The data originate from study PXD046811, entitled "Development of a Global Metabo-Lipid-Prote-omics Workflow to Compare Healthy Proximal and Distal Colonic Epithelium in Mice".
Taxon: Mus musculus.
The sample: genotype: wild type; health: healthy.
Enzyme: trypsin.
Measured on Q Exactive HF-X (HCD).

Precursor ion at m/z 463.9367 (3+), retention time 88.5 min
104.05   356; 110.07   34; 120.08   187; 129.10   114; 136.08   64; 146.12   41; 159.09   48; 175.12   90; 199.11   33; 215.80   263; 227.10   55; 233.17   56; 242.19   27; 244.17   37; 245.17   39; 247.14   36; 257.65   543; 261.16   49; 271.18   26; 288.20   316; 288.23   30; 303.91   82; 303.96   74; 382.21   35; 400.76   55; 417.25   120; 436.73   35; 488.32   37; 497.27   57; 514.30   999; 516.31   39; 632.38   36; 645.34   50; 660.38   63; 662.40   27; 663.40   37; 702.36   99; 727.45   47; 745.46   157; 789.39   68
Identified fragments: 175.12 y1, 288.20 y2, 417.25 y3, 514.30 y4, 257.65 y4(2+), 645.34 y5, 702.36 y6, 789.39 y7, 242.19 b2, 488.32 b4, 745.46 b7, 271.18 y2-NH3, 497.27 y4-NH3, 727.45 b7-H2O, 199.11 internal-PE-CO, 227.10 internal-PE, 233.17 internal-FL-CO, 247.14 internal-VF, 261.16 internal-FL, 104.05 M immonium, 120.08 F immonium
Hits:
  LKVFLSGMPELR (prob. 0.99)
Modifications: none
Elemental formula: C64H108N16O16S
Monoisotopic mass: 1388.7850 Da
Precursor error: +2.4 ppm
Bond coverage: 9 of 11
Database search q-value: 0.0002
From protein: AP-1 complex subunit mu-2 (Ap1m2, Q9WVP1)
Species: Mus musculus